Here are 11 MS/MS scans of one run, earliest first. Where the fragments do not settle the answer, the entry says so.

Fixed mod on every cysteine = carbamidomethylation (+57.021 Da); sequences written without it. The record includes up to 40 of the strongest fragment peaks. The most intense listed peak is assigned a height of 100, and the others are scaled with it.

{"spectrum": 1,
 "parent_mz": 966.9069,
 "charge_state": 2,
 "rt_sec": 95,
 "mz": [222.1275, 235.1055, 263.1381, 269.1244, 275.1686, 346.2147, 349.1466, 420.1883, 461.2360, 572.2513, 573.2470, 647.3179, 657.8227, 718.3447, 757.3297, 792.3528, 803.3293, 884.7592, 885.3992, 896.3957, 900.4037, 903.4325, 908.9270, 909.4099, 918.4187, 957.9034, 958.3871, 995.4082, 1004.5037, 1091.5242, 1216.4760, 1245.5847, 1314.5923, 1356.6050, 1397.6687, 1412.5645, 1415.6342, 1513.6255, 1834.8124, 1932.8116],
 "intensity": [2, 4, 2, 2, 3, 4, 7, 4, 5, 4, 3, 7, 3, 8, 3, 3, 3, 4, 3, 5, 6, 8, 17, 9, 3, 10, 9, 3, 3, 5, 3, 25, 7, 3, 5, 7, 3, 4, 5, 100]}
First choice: AYNATS[+79.9663]PGSTGQAWDAQK
Estimated confidence: very strong, 98%
Labelled peaks: y2 at 275.1686 | y3 at 346.2147 | y4 at 461.2360 | y5 at 647.3179 | y6 at 718.3447 | y8 at 903.4325 | y10 at 1091.5242 | y12 at 1245.5847 | y13 at 1412.5645 | y14 at 1513.6255 | y14^2+ at 757.3297 | b2 at 235.1055 | b3 at 349.1466 | b4 at 420.1883 | y13-H3PO4 at 1314.5923 | y14-H3PO4 at 1415.6342 | parent-H2O^2+ at 957.9034 | parent-NH3^2+ at 958.3871 | parent at 1932.8116

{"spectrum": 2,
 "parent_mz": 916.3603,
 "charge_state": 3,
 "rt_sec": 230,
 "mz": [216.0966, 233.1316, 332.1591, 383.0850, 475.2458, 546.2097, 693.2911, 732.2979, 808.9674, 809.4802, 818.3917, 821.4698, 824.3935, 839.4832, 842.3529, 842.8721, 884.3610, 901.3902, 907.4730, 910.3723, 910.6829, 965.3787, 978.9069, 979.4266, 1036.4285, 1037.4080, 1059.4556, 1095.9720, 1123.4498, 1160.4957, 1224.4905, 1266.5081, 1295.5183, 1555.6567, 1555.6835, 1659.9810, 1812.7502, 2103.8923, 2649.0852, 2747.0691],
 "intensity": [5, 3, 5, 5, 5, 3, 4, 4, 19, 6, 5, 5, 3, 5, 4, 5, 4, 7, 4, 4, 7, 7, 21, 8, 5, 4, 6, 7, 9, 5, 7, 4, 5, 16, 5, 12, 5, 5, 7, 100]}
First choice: TNS[+79.9663]SSSFGSEGAPYATSAGGM[+15.9949]NDYHR
Estimated confidence: very weak, 35%
Close rivals: TNSS[+79.9663]SSFGSEGAPYATSAGGM[+15.9949]NDYHR (very weak, 25%); TNSSS[+79.9663]SFGSEGAPYATSAGGM[+15.9949]NDYHR (very weak, 25%); TNSSSS[+79.9663]FGSEGAPYATSAGGM[+15.9949]NDYHR (very weak, 5%)
Labelled peaks (top candidate): y3 at 475.2458 | y8 at 965.3787 | y9 at 1036.4285 | y10 at 1123.4498 | y11 at 1224.4905 | y12 at 1295.5183 | y14 at 1555.6567 | y16^2+ at 842.3529 | y17 at 1812.7502 | y19^2+ at 978.9069 | y20 at 2103.8923 | y21^2+ at 1095.9720 | y24^2+ at 1266.5081 | b2 at 216.0966 | y8-CH4SO at 901.3902 | y10-CH4SO at 1059.4556 | y11-CH4SO at 1160.4957 | b6-H3PO4 at 546.2097 | b7-H3PO4 at 693.2911 | parent-H2O^3+ at 910.3723 | parent-NH3^3+ at 910.6829 | parent at 2747.0691 | int APY at 332.1591

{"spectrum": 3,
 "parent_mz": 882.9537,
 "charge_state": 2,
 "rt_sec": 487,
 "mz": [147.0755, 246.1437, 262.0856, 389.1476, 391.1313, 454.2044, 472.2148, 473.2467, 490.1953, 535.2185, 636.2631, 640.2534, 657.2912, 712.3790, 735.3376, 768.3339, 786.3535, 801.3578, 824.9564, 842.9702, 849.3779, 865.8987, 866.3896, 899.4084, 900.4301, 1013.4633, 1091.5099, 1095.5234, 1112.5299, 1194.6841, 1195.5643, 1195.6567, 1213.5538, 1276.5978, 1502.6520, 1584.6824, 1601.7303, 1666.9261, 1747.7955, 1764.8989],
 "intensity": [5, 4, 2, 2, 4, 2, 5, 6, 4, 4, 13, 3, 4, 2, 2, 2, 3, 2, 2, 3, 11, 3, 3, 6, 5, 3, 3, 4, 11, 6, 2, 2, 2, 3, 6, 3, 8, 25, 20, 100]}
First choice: TRPVTSAVLLSS[+79.9663]PNSR
Estimated confidence: weak, 45%
Close rivals: TRPVTS[+79.9663]AVLLSSPNSR (very weak, 5%)
Labelled peaks (top candidate): y4 at 473.2467 | y5 at 640.2534 | b12-H3PO4 at 1194.6841 | parent at 1764.8989

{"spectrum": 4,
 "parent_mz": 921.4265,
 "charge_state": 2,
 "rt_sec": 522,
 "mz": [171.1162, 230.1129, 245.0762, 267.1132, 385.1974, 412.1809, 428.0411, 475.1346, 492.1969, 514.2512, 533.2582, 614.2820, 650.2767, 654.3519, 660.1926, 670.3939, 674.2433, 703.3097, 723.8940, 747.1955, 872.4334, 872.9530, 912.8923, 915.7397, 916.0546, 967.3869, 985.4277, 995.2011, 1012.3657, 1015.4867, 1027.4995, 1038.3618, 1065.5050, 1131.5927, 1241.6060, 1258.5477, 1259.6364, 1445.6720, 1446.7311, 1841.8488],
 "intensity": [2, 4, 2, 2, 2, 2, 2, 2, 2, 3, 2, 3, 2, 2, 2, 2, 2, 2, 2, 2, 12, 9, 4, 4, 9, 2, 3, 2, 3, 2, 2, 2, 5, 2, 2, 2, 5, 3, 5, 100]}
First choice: GLQADEYPSLRPSGS[+79.9663]GK
Estimated confidence: weak, 45%
Close rivals: GLQADEYPSLRPS[+79.9663]GSGK (very weak, 25%); GLQADEYPS[+79.9663]LRPSGSGK (very weak, 20%)
Labelled peaks (top candidate): y10 at 1065.5050 | y10^2+ at 533.2582 | b2 at 171.1162 | b6 at 614.2820 | y12-H3PO4 at 1259.6364 | parent-H3PO4^2+ at 872.4334 | parent at 1841.8488

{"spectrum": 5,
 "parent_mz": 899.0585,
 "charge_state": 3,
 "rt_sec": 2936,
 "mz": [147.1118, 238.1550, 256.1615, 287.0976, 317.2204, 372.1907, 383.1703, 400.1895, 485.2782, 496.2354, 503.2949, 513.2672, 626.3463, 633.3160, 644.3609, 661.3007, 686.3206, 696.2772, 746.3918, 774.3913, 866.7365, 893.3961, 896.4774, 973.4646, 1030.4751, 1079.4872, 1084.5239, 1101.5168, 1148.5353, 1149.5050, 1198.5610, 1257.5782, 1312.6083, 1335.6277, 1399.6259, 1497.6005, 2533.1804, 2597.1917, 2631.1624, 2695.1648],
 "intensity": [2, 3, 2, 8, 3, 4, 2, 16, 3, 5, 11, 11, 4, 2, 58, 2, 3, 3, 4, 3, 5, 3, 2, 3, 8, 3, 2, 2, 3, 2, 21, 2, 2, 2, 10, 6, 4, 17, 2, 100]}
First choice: RGADGGFIM[+15.9949]SAS[+79.9663]HNPAGPEEDWGIK
Estimated confidence: strong, 95%
Labelled peaks: y1 at 147.1118 | y3 at 317.2204 | y4 at 503.2949 | y8 at 973.4646 | y9 at 1030.4751 | y10 at 1101.5168 | y11 at 1198.5610 | y12 at 1312.6083 | b4 at 400.1895 | b7 at 661.3007 | b8 at 774.3913 | b11 at 1079.4872 | b14 at 1497.6005 | b4-NH3 at 383.1703 | b14-H3PO4 at 1399.6259 | a8 at 746.3918

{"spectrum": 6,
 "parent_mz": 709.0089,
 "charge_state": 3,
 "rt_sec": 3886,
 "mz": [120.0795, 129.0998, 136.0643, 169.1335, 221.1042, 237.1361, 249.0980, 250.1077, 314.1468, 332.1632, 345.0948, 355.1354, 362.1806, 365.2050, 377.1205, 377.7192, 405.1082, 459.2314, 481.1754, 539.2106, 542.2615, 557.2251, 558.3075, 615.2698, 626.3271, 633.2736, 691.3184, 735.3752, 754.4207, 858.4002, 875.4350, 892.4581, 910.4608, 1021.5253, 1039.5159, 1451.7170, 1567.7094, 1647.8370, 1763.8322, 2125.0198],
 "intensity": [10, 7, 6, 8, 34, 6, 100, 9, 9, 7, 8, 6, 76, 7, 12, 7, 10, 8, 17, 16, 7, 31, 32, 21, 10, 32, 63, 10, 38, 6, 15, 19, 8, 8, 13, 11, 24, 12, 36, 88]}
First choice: [-17.0265]-QHLPVPSFVESS[+79.9663]PPRQEK
Estimated confidence: moderate, 80%
Close rivals: [-17.0265]-QHLPVPSFVES[+79.9663]SPPRQEK (very weak, 10%)
Labelled peaks (top candidate): y6 at 754.4207 | y6^2+ at 377.7192 | y13 at 1567.7094 | y15 at 1763.8322 | b2 at 249.0980 | b3 at 362.1806 | b4 at 459.2314 | b5 at 558.3075 | y8-H3PO4 at 910.4608 | y9-H3PO4 at 1039.5159 | y13-H3PO4^2+ at 735.3752 | a2 at 221.1042 | parent at 2125.0198 | imm(F) at 120.0795

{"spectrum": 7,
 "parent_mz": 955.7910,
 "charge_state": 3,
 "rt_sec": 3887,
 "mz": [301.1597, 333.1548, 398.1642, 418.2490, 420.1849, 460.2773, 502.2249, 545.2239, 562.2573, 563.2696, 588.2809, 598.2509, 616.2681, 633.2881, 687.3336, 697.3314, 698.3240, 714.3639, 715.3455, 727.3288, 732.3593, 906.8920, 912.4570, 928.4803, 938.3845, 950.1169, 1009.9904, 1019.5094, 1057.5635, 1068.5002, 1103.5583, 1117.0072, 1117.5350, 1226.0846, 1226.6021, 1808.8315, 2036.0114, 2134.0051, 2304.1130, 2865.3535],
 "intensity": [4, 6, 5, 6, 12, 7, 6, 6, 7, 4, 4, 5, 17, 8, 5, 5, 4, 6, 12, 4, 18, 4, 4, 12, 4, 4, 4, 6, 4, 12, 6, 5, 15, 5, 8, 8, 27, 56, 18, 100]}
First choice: GGVSNFAVPDLS[+79.9663]GTNGQGAKPFSHAEIK
Estimated confidence: weak, 40%
Close rivals: GGVSNFAVPDLSGT[+79.9663]NGQGAKPFSHAEIK (very weak, 35%); GGVSNFAVPDLSGTNGQGAKPFS[+79.9663]HAEIK (very weak, 10%)
Labelled peaks (top candidate): y4 at 460.2773 | y8 at 928.4803 | y17 at 1808.8315 | y20 at 2134.0051 | y22 at 2304.1130 | y23^2+ at 1226.0846 | b6 at 562.2573 | b7 at 633.2881 | b8 at 732.3593 | y18-H3PO4^2+ at 912.4570 | y20-H3PO4 at 2036.0114 | y22-H3PO4^2+ at 1103.5583 | b5-NH3 at 398.1642 | b7-NH3 at 616.2681 | b8-H2O at 714.3639 | b8-NH3 at 715.3455 | parent-NH3^3+ at 950.1169 | parent at 2865.3535 | int NFA at 333.1548 | int SNFA at 420.1849

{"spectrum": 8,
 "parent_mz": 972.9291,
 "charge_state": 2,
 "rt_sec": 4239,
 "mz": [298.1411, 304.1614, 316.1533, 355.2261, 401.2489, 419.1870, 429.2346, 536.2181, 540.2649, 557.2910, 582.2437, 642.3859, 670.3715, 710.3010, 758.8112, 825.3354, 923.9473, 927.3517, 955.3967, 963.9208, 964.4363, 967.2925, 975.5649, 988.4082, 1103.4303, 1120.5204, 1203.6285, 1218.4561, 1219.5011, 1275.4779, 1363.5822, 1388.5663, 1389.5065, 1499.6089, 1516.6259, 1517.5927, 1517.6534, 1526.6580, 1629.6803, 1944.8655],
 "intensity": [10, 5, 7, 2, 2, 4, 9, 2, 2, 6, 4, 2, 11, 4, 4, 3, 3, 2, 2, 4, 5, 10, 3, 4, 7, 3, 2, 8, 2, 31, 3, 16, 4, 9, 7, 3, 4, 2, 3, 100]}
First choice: DSLIQLGDDYDQYDER
Estimated confidence: very strong, 99%
Labelled peaks: y2 at 304.1614 | y3 at 419.1870 | y4 at 582.2437 | y5 at 710.3010 | y6 at 825.3354 | y7 at 988.4082 | y8 at 1103.4303 | y9 at 1218.4561 | y10 at 1275.4779 | y11 at 1388.5663 | y12 at 1516.6259 | y12^2+ at 758.8112 | y13 at 1629.6803 | b3 at 316.1533 | b4 at 429.2346 | b5 at 557.2910 | b6 at 670.3715 | b10 at 1120.5204 | b12 at 1363.5822 | b13 at 1526.6580 | y12-NH3 at 1499.6089 | b3-H2O at 298.1411 | b5-NH3 at 540.2649 | a6 at 642.3859 | parent-H2O^2+ at 963.9208

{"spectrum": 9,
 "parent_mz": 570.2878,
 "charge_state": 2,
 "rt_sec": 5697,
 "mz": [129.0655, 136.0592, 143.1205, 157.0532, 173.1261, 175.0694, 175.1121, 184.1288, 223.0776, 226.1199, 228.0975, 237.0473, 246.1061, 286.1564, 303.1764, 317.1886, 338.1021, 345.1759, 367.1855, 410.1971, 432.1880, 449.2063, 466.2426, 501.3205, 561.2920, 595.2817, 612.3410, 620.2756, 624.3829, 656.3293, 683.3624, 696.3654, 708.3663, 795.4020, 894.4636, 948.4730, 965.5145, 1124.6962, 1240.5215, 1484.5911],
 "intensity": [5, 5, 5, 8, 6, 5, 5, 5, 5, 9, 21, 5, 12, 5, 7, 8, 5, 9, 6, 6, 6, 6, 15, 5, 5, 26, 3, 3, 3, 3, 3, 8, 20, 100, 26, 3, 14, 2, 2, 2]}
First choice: SSAVSIEYQR
Estimated confidence: very strong, 99%
Labelled peaks: y2 at 303.1764 | y3 at 466.2426 | y4 at 595.2817 | y5 at 708.3663 | y6 at 795.4020 | y7 at 894.4636 | y8 at 965.5145 | b2 at 175.0694 | b3 at 246.1061 | b4 at 345.1759 | y2-NH3 at 286.1564 | y3-NH3 at 449.2063 | y8-NH3 at 948.4730 | b3-H2O at 228.0975 | b7-H2O at 656.3293 | parent-H2O^2+ at 561.2920

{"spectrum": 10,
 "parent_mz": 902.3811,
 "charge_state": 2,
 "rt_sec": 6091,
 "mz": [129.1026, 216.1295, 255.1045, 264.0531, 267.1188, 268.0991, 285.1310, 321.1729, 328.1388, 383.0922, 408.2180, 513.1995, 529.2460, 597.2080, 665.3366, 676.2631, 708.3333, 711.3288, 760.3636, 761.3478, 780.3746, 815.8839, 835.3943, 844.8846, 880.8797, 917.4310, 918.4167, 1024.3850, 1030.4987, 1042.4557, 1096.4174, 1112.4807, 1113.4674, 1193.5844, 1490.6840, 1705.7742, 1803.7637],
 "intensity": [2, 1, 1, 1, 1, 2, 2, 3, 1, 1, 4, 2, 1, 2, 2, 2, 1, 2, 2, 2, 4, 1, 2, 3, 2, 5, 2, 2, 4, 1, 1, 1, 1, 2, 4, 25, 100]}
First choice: SQS[+79.9663]NNYLHDASVSSSK
Estimated confidence: weak, 50%
Close rivals: S[+79.9663]QSNNYLHDASVSSSK (weak, 50%)
Labelled peaks (top candidate): y3 at 321.1729 | y7 at 665.3366 | y8 at 780.3746 | y9 at 917.4310 | y10 at 1030.4987 | y11 at 1193.5844 | y13^2+ at 711.3288 | b3 at 383.0922 | b8 at 1024.3850 | y1-H2O at 129.1026 | y2-H2O at 216.1295 | y14-H3PO4 at 1490.6840 | b5-H3PO4 at 513.1995 | b6-H3PO4 at 676.2631 | b10-H3PO4 at 1112.4807 | b10-NH3^2+ at 597.2080

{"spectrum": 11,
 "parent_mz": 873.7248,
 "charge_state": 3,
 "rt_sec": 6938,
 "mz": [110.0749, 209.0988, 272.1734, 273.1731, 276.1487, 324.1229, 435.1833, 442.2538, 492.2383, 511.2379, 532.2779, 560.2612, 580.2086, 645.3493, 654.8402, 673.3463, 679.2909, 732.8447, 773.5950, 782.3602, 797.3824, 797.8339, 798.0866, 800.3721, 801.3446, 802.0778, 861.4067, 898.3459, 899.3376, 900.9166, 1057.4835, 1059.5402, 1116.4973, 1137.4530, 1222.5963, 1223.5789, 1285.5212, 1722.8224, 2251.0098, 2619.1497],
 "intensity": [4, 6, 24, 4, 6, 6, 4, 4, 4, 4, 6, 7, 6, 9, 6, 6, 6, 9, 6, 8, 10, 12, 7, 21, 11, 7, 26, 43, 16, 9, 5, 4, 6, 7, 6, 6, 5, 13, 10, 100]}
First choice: HADHVLKEEYLEEQPTCST[+79.9663]PR
Estimated confidence: moderate, 65%
Close rivals: HADHVLKEEYLEEQPTCS[+79.9663]TPR (very weak, 20%); HADHVLKEEYLEEQPT[+79.9663]CSTPR (very weak, 5%)
Labelled peaks (top candidate): y2 at 272.1734 | y7 at 898.3459 | b5 at 560.2612 | b6 at 673.3463 | b9 at 1059.5402 | b10 at 1222.5963 | b13^2+ at 797.3824 | b14^2+ at 861.4067 | y3-H2O at 435.1833 | y7-H3PO4 at 800.3721 | y9-H3PO4 at 1057.4835 | y9-H2O at 1137.4530 | b15-H2O^2+ at 900.9166 | a6 at 645.3493 | imm(H) at 110.0749

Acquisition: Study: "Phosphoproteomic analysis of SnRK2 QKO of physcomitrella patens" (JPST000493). Sample conditions: organism: Physcomitrella patens. The peptides come from proteins digested with trypsin. Acquired on TripleTOF 5600.